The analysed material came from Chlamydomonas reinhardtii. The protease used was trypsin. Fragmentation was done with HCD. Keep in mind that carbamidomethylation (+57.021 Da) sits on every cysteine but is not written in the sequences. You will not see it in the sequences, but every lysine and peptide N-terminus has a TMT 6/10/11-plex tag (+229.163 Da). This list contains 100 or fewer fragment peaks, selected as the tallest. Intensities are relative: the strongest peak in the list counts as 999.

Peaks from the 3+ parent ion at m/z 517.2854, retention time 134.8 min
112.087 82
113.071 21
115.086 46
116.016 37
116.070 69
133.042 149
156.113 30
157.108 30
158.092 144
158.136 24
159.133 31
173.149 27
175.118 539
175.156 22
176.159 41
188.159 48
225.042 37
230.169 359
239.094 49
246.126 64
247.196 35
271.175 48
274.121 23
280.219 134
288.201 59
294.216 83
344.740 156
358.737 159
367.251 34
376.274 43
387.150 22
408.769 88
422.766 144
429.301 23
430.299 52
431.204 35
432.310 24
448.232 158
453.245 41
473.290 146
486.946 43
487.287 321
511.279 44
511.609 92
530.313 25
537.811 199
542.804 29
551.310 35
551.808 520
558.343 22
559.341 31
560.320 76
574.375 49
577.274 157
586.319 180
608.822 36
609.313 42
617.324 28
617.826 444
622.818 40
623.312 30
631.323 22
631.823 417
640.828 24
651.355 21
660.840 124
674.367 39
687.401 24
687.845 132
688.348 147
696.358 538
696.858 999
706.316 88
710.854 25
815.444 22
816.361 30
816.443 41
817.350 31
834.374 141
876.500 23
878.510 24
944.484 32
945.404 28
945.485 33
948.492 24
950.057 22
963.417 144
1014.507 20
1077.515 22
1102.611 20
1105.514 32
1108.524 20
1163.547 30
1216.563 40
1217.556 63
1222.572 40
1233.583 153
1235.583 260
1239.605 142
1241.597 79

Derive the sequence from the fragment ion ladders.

The precursor appears at m/z 517.2854 with charge 3+; its neutral mass is 1548.834 Da.

y series read C-terminus first; origin at water plus a proton (19.018):
y1 175.118: +156.100 = R
y2 288.201: +113.083 = L/I
y3 448.232: +160.031 = C(+57.02)
y4 577.274: +129.042 = E
y5 706.316: +129.042 = E
y6 834.374: +128.058 = Q
y7 963.417: +129.043 = E
Mass difference, last y ion to MH+: 586.42 = K(+229.16) with the terminal +229.16

The matching peptide is KEQEECIR; 1548.834 Da is its calculated mass. The steps do not tell L from I, so the letters chosen there are not shown by the ladders.

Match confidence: 99%
Explained peaks: y1 = 175.12, b5(2+) = 551.81, b6(2+) = 631.82, tag ion = 230.17, b4(2+) = 487.29, b2(2+) = 358.74, y3 = 448.23, y4 = 577.27, immonium C(cam) = 133.04, b3(2+) = 422.77, y1-NH3 = 158.09, y7 = 963.42, y6 = 834.37, prec-NH3(3+) = 511.61, y5 = 706.32, b1(2+) = 294.22, immonium R-NH3 = 112.09, y2 = 288.20, y2-NH3 = 271.18, prec-H2O(3+) = 511.28, b6-H2O(2+) = 622.82, y3-NH3 = 431.20, y6-NH3 = 817.35, y1-H2O = 157.11, y6-H2O = 816.36, b6-NH3(2+) = 623.31, b5-H2O(2+) = 542.80, y7-H2O = 945.40, int(EQE) = 387.15, b5 = 1102.61